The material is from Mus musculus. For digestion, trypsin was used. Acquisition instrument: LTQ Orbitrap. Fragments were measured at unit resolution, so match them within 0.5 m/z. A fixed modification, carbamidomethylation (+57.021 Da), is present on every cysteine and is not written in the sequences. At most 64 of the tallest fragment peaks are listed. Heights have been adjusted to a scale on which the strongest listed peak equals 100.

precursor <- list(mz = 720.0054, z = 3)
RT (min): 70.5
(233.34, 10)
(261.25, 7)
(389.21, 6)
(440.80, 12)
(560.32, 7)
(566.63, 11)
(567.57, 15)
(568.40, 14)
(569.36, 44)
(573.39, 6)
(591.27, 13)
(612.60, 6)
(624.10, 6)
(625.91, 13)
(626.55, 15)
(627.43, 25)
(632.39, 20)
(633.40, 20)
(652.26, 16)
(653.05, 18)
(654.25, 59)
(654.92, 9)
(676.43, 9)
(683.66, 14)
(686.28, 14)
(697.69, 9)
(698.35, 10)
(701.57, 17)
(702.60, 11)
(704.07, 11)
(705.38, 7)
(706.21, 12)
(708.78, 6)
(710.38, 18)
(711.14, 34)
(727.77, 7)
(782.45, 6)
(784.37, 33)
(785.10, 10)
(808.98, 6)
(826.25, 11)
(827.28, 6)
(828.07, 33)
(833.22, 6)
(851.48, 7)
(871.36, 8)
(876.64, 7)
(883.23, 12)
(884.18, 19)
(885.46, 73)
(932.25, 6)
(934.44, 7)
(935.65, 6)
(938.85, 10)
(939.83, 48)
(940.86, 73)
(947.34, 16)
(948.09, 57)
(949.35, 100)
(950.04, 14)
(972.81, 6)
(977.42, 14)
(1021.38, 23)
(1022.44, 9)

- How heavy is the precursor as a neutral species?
  Taking the proton mass 1.00728 off the m/z and then multiplying by 3 gives 2156.994 Da.

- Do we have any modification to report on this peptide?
  Affirmative: a heavy SILAC label on K18.

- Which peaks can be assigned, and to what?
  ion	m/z
y7 2+	440.80
y8 +P	977.42
y9 2+ +C	569.36
y10 2+ +L	625.91
y11 2+ +G	654.25
y12 2+ +F	727.77
y13 2+ +I	784.37
y14 2+ +S	828.07
y15 2+ +D	885.46
y16 2+ +Q	949.35
b2 +FI	261.25
b3 +Q	389.21
b7	851.48
b9 +GL	1021.38
y9-H2O 2+	560.32
b5-H2O	573.39
b6-H2O	686.28
b5 or b10 2+	591.27
b9 isotope	1022.44

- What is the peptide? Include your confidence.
  FIQDSIFGLCPHMTEDNK(+6)
Match probability: 99%

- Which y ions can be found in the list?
  y7, y8, y9, y10, y11, y12, y13, y14, y15 and y16.